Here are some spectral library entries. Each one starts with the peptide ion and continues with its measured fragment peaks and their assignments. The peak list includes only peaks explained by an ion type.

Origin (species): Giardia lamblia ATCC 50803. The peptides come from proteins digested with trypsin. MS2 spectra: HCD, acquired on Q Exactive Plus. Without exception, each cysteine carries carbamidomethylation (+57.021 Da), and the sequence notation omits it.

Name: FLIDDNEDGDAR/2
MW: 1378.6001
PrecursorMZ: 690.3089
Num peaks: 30
102.055 4 E immonium
120.081 66 F immonium
158.092 2 y_1-NH3
175.119 12 y_1
199.181 10 int. LI-CO
201.123 7 int. ID-CO
227.175 5 int. LI
229.117 8 int. ID
233.165 100 a_2
246.156 48 y_2
261.160 71 b_2
342.203 2 int. LID
344.146 3 int. IDD
374.246 2 b_3
418.205 18 y_4
533.231 14 y_5
560.226 3 y_10++
644.267 2 y_6-H2O
662.272 8 y_6
759.296 2 y_7-NH3
776.318 19 y_7
874.310 4 y_8-NH3
891.342 24 y_8
988.360 3 y_9-H2O
989.349 4 y_9-NH3
1006.370 68 y_9
1101.455 2 y_10-H2O
1102.439 4 y_10-NH3
1119.456 54 y_10
1232.536 3 y_11
Reliability: high